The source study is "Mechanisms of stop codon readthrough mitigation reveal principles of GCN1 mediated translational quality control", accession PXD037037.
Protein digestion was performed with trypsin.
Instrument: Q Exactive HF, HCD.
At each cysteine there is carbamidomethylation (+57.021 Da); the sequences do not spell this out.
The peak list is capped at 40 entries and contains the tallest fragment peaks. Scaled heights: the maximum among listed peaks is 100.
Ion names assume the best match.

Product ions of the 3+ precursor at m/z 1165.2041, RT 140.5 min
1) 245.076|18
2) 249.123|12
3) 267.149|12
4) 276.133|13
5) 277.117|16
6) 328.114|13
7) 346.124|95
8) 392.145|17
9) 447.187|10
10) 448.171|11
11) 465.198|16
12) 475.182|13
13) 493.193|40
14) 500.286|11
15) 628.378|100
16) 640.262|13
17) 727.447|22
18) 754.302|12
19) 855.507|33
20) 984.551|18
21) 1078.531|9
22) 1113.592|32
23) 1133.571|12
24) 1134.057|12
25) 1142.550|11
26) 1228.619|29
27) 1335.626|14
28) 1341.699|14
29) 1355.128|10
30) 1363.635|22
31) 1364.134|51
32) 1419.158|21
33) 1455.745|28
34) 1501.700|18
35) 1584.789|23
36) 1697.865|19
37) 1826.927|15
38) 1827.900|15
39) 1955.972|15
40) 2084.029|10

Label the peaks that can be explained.
628.378 is y5, 727.447 is y6, 855.507 is y8, 984.551 is y9, 1113.592 is y10, 1228.619 is y11, 1341.699 is y12, 1455.745 is y13, 1584.789 is y14, 1697.865 is y15, 1826.927 is y16, 1955.972 is y17, 2084.029 is y18, 1363.635 is y25++, 346.124 is b3, 493.193 is b4, 640.262 is b5, 1355.128 is y25-NH3++, 1419.158 is y26-NH3++, 328.114 is b3-H2O, 475.182 is b4-H2O, 465.198 is a4, 245.076 is int DE, 249.123 is int EF-CO, 276.133 is int FQ, 277.117 is int EF, 392.145 is int DEF, 1364.134 is y25++ 13C

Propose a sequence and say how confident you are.
TDEFFQGGVDDQAQEELENLDEEGAVPRVEK (0.99)

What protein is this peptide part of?
V-type proton ATPase 116 kDa subunit a 2 (vha-5, G5EEK9, Caenorhabditis elegans), residues 137 to 167.

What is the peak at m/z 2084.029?
The ion y18 gives the peak at m/z 2084.029; it corresponds to the last 18 residues (QEELENLDEEGAVPRVEK), charge 1+.

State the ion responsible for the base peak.
What appears at m/z 628.378 is y5, namely the last 5 residues (PRVEK), charge 1+.